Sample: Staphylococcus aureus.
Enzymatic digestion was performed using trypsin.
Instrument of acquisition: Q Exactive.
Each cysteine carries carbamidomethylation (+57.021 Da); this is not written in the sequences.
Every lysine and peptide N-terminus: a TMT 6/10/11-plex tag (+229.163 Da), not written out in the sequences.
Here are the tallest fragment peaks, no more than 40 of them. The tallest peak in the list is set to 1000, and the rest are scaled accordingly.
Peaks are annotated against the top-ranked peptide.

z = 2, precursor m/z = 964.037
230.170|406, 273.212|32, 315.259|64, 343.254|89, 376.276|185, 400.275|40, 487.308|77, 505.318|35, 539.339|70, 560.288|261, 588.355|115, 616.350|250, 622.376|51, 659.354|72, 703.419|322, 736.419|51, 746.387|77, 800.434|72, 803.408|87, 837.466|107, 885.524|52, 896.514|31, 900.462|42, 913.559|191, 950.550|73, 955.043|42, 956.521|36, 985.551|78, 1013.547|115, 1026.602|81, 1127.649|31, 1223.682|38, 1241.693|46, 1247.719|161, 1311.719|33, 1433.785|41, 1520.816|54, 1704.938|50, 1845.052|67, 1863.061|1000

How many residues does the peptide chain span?
The peptide has 13 residues.

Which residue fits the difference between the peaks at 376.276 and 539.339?
Between the peaks lies a gap of 163.063, matching tyrosine (Y), for which the residue mass is 163.063.

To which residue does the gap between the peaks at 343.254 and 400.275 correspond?
The spacing of 57.021 matches glycine (G), whose residue mass is 57.021.

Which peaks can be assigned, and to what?
- 230.17: intact tag
- 315.26: a1
- 343.25: b1
- 376.28: y1
- 400.28: b2
- 487.31: b3
- 539.34: y2
- 588.36: a4
- 616.35: b4
- 622.38: y3-CH4SO
- 736.42: y4-CH4SO
- 800.43: b6
- 837.47: y5-CH4SO
- 950.55: y6-CH4SO
- 1026.60: b8
- 1127.65: b9
- 1223.68: b10-H2O
- 1241.69: b10
- 1247.72: y9-CH4SO
- 1311.72: y9
- 1520.82: y12-CH4SO

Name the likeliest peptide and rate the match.
LGSEPSIITNM[Oxidation]YK [0.99]

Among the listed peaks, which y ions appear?
y1, y2 and y9.

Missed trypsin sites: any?
No missed cleavages.

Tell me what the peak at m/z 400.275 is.
Identity of m/z 400.275: b2 - the first 2 residues (LG), charge 1+.